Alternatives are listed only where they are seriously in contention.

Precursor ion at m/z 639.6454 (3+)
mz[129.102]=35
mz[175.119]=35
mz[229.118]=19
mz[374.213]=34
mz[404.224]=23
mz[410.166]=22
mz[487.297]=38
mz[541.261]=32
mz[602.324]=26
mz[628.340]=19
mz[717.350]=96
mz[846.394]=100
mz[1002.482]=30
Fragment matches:
175.119,y1
229.118,ID internal
374.213,y3
487.297,y4
541.261,b5-18
602.324,y5
717.350,y6
846.394,y7
1002.482,y9
Match: ENTTIIDGAGVEDDIQAR (probable)
Chemical formula: C78H129N23O33
Calculated mass: 1915.9123 Da
Precursor mass error: +1.1 ppm
Bonds covered: 7 of 17
Neutral mass: 1915.914 Da

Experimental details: Recorded for this sample: material: biological traces on historical clothing; extract: SDS-PAGE single band, trypsin digest. Digest: trypsin. Recorded on Orbitrap Astral.